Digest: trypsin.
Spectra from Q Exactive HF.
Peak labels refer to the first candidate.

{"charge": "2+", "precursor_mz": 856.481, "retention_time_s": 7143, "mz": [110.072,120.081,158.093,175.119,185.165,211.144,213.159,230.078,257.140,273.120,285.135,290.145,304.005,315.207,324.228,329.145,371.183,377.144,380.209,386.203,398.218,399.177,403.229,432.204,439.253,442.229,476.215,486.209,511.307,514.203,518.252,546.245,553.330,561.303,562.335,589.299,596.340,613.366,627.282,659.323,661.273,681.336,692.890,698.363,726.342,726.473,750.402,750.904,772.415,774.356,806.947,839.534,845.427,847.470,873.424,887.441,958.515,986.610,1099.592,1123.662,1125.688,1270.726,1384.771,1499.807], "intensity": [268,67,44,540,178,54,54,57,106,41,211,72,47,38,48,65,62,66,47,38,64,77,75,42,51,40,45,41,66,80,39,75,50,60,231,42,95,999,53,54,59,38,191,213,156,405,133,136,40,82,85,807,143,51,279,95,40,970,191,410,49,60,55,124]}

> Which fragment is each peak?
* 175.119 = y1
* 290.145 = y2
* 403.229 = y3
* 613.366 = y5
* 839.534 = y7
* 986.610 = y8
* 1123.662 = y9
* 562.335 = y9^2
* 1270.726 = y10
* 1384.771 = y12
* 692.890 = y12^2
* 1499.807 = y13
* 750.402 = y13^2
* 806.947 = y14^2
* 213.159 = b2
* 442.229 = b5
* 589.299 = b6
* 873.424 = b8
* 1099.592 = b10
* 158.093 = y1-NH3
* 273.120 = y2-NH3
* 386.203 = y3-NH3
* 596.340 = y5-NH3
* 553.330 = y9-H2O^2
* 185.165 = a2
* 561.303 = a6
* 845.427 = a8
* 847.470 = p-H2O^2
* 211.144 = internal IP
* 230.078 = internal DGG
* 257.140 = internal FH-CO
* 285.135 = internal FH
* 324.228 = internal IIP
* 377.144 = internal DGGF
* 398.218 = internal HFI
* 399.177 = internal GGFH
* 432.204 = internal FHF
* 439.253 = internal PIID
* 110.072 = imm H
* 120.081 = imm F
* 750.904 = y13^2+i

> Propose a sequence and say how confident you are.
VLDGGFHFIIPIIDR (confident)

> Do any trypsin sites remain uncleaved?
Zero missed sites.